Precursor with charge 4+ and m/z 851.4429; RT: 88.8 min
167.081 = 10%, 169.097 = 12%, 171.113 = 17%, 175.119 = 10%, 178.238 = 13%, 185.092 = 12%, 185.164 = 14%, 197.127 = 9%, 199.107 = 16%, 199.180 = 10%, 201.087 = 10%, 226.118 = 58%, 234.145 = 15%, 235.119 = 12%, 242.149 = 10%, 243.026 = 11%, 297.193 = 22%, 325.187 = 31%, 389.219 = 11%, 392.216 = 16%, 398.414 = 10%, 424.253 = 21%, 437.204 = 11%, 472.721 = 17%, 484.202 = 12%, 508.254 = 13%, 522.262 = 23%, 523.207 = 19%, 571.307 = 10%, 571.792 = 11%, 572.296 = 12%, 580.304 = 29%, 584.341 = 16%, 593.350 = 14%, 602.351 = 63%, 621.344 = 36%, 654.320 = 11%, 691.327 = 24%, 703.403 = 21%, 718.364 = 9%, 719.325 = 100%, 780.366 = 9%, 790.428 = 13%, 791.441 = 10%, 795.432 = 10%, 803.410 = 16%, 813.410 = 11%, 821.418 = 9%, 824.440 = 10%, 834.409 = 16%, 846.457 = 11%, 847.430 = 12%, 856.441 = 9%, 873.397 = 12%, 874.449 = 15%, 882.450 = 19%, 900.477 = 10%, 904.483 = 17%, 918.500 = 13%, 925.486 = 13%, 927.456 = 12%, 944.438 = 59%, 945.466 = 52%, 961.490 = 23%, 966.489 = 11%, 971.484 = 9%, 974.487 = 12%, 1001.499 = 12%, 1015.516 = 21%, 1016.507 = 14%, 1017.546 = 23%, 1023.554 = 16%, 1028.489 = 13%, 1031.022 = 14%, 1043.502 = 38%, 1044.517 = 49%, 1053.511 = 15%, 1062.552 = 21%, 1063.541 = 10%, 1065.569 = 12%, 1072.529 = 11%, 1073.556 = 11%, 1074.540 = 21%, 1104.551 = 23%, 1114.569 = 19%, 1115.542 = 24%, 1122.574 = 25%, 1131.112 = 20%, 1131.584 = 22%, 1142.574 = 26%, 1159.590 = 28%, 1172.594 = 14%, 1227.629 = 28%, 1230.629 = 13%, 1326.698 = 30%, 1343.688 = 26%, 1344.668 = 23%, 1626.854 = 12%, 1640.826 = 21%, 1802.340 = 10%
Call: RAS[Phospho]AGPVPGAVVIAEGLHPSLPSPTGNSTPLGTSK, almost certain
PTMs: phosphorylation on S3
Elemental formula: C145H241N42O50P
Calculated monoisotopic mass: 3401.7344 Da
Cleavages seen: 20 of 34
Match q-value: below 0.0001
Taxon: Mus musculus
Order not fixed by the main ion series: R1-G5, P6-V7, P8-G9, E15-L17, P19-L21, P22-S23, P30-L31, G32-T33, S34-K35
Peak assignments: 167.081 int PS-H2O; 171.113 int AV; 185.092 int PS; 197.127 int PV; 199.107 int PT; 201.087 int AE; 226.118 int AGP; 234.145 y2; 235.119 int HP; 325.187 int AGPV; 392.216 y4; 437.204 b9²⁺; 472.721 b10²⁺; 522.262 b11²⁺; 523.207 b5; 571.307 y12-H2O²⁺; 571.792 b12²⁺; 572.296 b12²⁺ iso1; 580.304 y12²⁺; 584.341 y6-H2O; 602.351 y6; 621.344 b7-H3PO4; 691.327 a7; 703.403 y7; 719.325 b7; 790.428 y8; 813.410 b17²⁺; 846.457 b10-H3PO4; 873.397 b9; 904.483 y9; 944.438 b10; 961.490 y10; 1015.516 a11; 1043.502 b11; 1044.517 y11-H2O; 1062.552 y11; 1074.540 y22²⁺; 1122.574 b23²⁺; 1131.112 y23²⁺; 1142.574 b12; 1159.590 y12; 1326.698 b14; 1343.688 y14; 1640.826 y17

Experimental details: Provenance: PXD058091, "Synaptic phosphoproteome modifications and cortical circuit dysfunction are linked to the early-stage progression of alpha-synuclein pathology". Organism: Mus musculus. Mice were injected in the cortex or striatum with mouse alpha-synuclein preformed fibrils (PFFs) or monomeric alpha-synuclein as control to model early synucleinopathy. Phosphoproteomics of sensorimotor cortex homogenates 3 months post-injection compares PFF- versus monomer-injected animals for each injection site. Sample conditions: strain: C57; material: sensorimotor cortex homogenate; treatment: alpha-synuclein preformed fibrils; time: 3 months post-injection; extract: phosphopeptide enrichment (PolyMAC). Digestion was done with trypsin. The mass spectrometer used was Orbitrap Fusion Lumos, with HCD as the fragmentation method.